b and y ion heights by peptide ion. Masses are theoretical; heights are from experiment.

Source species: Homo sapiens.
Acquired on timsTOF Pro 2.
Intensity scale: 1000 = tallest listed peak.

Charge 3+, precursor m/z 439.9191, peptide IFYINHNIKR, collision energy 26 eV
(667.400,1000) y(5)
(530.341,953) y(4)
(447.767,788) y(7)^2
(1057.590,635) y(8)
(781.443,541) y(6)
(529.299,459) y(8)^2
(303.214,447) y(2)
(416.298,329) y(3)
(334.204,318) y(5)^2
(602.833,271) y(9)^2
(894.527,247) y(7)
(391.225,165) y(6)^2

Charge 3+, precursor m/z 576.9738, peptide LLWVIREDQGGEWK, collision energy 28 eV
(751.873,1000) y(12)^2
(658.833,915) y(11)^2
(413.255,585) b(3)
(462.235,449) y(3)
(609.299,424) y(10)^2
(519.256,407) y(4)
(552.757,254) y(9)^2
(808.415,246) y(13)^2
(333.192,229) y(2)
(704.336,220) y(6)
(576.278,93) y(5)

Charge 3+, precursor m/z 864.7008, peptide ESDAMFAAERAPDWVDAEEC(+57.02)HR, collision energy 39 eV
(403.146,1000) b(4)
(534.186,971) b(5)
(601.251,929) y(4)
(1029.958,900) y(17)^2
(920.905,886) y(15)^2
(1130.997,800) y(19)^2
(1232.026,771) y(21)^2
(956.424,757) y(16)^2
(1201.505,743) y(9)
(789.338,729) b(14)^2
(916.358,714) y(7)
(590.259,700) b(11)^2
(730.294,700) y(5)
(838.872,643) b(15)^2
(1179.510,628) b(11)
(1577.669,614) b(14)
(601.256,586) y(9)^2
(820.865,571) y(13)^2
(1015.426,557) y(8)
(885.387,471) y(14)^2
(1413.585,457) y(11)
(707.296,428) y(11)^2
(332.109,386) b(3)
(554.740,386) b(10)^2
(1209.492,371) b(21)^2
(681.255,357) b(6)
(823.329,357) b(8)
(1095.478,357) y(18)^2
(458.683,343) y(7)^2
(365.650,329) y(5)^2
(1391.590,314) b(13)
(801.331,300) y(6)
(1188.510,171) y(20)^2
(472.209,157) y(3)
(1316.532,157) y(10)
(752.292,143) b(7)